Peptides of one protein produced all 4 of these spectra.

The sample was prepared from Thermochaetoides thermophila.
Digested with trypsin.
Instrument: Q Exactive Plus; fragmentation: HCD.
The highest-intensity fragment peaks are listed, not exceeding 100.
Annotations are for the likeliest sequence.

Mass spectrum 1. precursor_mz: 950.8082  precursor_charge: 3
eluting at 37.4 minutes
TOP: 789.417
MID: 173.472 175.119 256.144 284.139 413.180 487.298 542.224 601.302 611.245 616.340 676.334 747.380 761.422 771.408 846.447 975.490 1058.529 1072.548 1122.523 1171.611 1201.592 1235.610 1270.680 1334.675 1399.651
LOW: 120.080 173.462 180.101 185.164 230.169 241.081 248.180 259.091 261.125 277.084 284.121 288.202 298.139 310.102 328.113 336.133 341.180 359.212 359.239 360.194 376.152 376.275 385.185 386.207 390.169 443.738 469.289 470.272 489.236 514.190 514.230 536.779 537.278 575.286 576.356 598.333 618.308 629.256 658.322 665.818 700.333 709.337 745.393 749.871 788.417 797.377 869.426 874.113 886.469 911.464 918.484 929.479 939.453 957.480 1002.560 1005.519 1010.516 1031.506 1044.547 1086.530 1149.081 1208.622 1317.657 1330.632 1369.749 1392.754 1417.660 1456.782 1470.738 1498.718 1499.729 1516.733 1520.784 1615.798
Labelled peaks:
- 175.119: y1 +R
- 288.202: y2 +L
- 359.239: y3 +A
- 487.298: y4 +Q
- 616.340: y5 +E
- 747.380: y6 +M
- 846.447: y7 +V
- 975.490: y8 +E
- 1122.523: y9 +M[Oxidation]
- 1235.610: y10 +I
- 618.308: y10²⁺
- 1334.675: y11 +V
- 1520.784: y13 +SV
- 1031.506: y17²⁺
- 359.212: b1 +[TMT6plex]-E
- 575.286: b3 +SE
- 676.334: b4 +T
- 789.417: b5 +L
- 886.469: b6 +P
- 1072.548: b7 +W
- 1201.592: b8 +E
- 1330.632: b9 +E
- 1417.660: b10 +S
- 1516.733: b11 +V
- 1615.798: b12 +V
- 469.289: y4-H2O
- 470.272: y4-NH3
- 598.333: y5-H2O
- 957.480: y8-H2O
- 1058.529: y9-CH4SO
- 1171.611: y10-CH4SO
- 1270.680: y11-CH4SO
- 1317.657: y11-NH3
- 1369.749: y12-CH4SO
- 1456.782: y13-CH4SO
- 658.322: b4-H2O
- 771.408: b5-H2O
- 1399.651: b10-H2O
- 1498.718: b11-H2O
- 761.422: a5
- 1044.547: a7
- 929.479: parent-CH4SO³⁺
- 241.081: internal EE-H2O
- 256.144: internal PW-CO
- 259.091: internal EE
- 261.125: internal IM[Oxidation]
- 277.084: internal M[Oxidation]E
- 284.139: internal PW
- 360.194: internal VIM[Oxidation]
- 376.152: internal M[Oxidation]EV
- 390.169: internal IM[Oxidation]E
- 413.180: internal PWE
- 489.236: internal VIM[Oxidation]E
- 542.224: internal PWEE
- 629.256: internal PWEES
- 230.169: cleaved tag
- 1499.729: b11-H2O 13C
Peptide call: [TMT6plex]-ESETLPWEESVVIM[Oxidation]EVMEQALR [99%]

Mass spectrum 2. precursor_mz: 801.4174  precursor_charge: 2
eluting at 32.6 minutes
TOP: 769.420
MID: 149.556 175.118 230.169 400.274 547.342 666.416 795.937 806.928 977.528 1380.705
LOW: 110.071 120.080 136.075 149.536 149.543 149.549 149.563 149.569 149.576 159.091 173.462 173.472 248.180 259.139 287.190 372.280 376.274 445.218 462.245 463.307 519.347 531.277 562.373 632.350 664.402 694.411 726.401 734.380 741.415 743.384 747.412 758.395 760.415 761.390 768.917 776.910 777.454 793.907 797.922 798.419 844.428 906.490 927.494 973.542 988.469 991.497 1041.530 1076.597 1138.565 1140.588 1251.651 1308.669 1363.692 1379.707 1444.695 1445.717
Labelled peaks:
- 175.118: y1 +R
- 462.245: y3 +WT
- 632.350: y5 +AV
- 761.390: y6 +E
- 287.190: b1 +[TMT6plex]-G
- 400.274: b2 +L
- 547.342: b3 +F
- 694.411: b4 +F
- 1041.530: b7 +M[Oxidation]EA
- 1140.588: b8 +V
- 259.139: y2-NH3
- 445.218: y3-NH3
- 743.384: y6-H2O
- 844.428: y7-CH4SO
- 991.497: y8-CH4SO
- 1138.565: y9-CH4SO
- 1251.651: y10-CH4SO
- 906.490: b6-CH4SO
- 977.528: b7-CH4SO
- 1076.597: b8-CH4SO
- 1308.669: b9-H2O
- 372.280: a2
- 519.347: a3
- 666.416: a4
- 769.420: parent-CH4SO²⁺
- 120.080: F immonium
- 159.091: W immonium
- 230.169: cleaved tag
Peptide call: [TMT6plex]-GLFFM[Oxidation]EAVWTR [99%]

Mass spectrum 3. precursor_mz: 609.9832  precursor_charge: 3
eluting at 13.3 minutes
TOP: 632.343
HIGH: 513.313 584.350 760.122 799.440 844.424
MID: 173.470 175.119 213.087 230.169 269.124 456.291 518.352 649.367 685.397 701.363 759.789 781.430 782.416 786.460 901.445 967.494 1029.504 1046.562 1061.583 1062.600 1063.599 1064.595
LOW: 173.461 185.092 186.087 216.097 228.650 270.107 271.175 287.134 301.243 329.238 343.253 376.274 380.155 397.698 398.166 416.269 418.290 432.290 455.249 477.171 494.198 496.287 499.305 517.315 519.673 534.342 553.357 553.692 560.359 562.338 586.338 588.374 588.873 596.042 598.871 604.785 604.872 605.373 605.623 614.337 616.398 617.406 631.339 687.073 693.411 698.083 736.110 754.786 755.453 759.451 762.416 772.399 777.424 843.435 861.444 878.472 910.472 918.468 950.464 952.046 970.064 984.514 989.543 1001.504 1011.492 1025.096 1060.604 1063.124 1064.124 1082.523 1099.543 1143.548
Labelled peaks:
- 175.119: y1 +R
- 456.291: y4 +PAI
- 228.650: y4²⁺
- 513.313: y5 +G
- 584.350: y6 +A
- 685.397: y7 +T
- 799.440: y8 +N
- 984.514: y10 +GQ
- 1099.543: y11 +D
- 329.238: b1 +[TMT6plex]-V
- 416.269: b2 +S
- 517.315: b3 +T
- 632.343: b4 +D
- 844.424: b6 +PD
- 901.445: b7 +G
- 1029.504: b8 +Q
- 1143.548: b9 +N
- 271.175: y2-NH3
- 496.287: y5-NH3
- 781.430: y8-H2O
- 782.416: y8-NH3
- 910.472: y9-NH3
- 455.249: y9-H2O²⁺
- 967.494: y10-NH3
- 1082.523: y11-NH3
- 499.305: b3-H2O
- 614.337: b4-H2O
- 1011.492: b8-H2O
- 301.243: a1
- 1001.504: a8
- 185.092: internal DP-CO
- 186.087: internal GQ
- 213.087: internal DP
- 216.097: internal NT
- 269.124: internal NTA-H2O
- 270.107: internal PDG
- 287.134: internal NTA
- 398.166: internal PDGQ
- 230.169: cleaved tag
Peptide call: [TMT6plex]-VSTDPDGQNTAGPAIR [99%]
Apparently also in the isolation window: [TMT6plex]-IYK[TMT6plex]PAK[TMT6plex]PATQSGEK[TMT6plex], 4+, precursor 609.38. Ions: y1 376.274, y3 562.338, y4 649.367, y5 777.424, y6 878.472, y8 1046.562

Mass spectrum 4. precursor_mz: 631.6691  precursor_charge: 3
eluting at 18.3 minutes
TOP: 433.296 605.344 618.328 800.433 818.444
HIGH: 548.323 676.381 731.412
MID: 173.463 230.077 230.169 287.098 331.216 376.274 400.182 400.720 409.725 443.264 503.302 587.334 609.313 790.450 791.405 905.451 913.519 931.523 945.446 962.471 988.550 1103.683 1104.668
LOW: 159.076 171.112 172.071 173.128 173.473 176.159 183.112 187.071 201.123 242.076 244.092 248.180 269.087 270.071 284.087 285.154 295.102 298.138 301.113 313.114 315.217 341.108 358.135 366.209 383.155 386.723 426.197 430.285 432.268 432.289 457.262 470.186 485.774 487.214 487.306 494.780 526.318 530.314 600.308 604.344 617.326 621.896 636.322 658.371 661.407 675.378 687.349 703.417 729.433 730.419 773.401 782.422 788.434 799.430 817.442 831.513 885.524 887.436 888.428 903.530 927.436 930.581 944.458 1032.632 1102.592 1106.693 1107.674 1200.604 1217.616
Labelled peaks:
- 376.274: y1 +K[TMT6plex]
- 433.296: y2 +G
- 548.323: y3 +D
- 605.344: y4 +G
- 676.381: y5 +A
- 791.405: y6 +D
- 905.451: y7 +N
- 962.471: y8 +G
- 331.216: b1 +[TMT6plex]-T
- 432.268: b2 +T
- 503.302: b3 +A
- 618.328: b4 +D
- 731.412: b5 +L
- 818.444: b6 +S
- 931.523: b7 +L
- 988.550: b8 +G
- 1102.592: b9 +N
- 1217.616: b10 +D
- 530.314: y3-H2O
- 587.334: y4-H2O
- 658.371: y5-H2O
- 773.401: y6-H2O
- 887.436: y7-H2O
- 888.428: y7-NH3
- 944.458: y8-H2O
- 945.446: y8-NH3
- 800.433: b6-H2O
- 913.519: b7-H2O
- 703.417: a5
- 790.450: a6
- 903.530: a7
- 159.076: internal AD-CO
- 171.112: internal LG
- 172.071: internal GN
- 173.128: internal LS-CO
- 183.112: internal LS-H2O
- 187.071: internal AD
- 201.123: internal LS
- 230.077: internal ND
- 244.092: internal DAG
- 285.154: internal LGN
- 287.098: internal GND
- 301.113: internal NDA
- 358.135: internal GNDA
- 400.182: internal LGND
- 230.169: cleaved tag
Peptide call: [TMT6plex]-TTADLSLGNDAGDGK[TMT6plex] [99%]
Apparently also in the isolation window: [TMT6plex]-TVGIEVGK[TMT6plex], 2+, precursor 630.90. Ions: b2 430.285, b3 487.306, y4 661.407, b5 729.433, y6 831.513, b7 885.524, y7 930.581

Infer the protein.
D-xylose 1-dehydrogenase (NADP(+), D-xylono-1,5-lactone-forming) (CTHT_0008410, G0S017, Chaetomium thermophilum).

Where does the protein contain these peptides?
GLFFMEAVWTR (131-141), TTADLSLGNDAGDGK (164-178), VSTDPDGQNTAGPAIR (262-277), ESETLPWEESVVIMEVMEQALR (344-365).

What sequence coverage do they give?
The coverage comes to 64 of 391 residues, or 16%.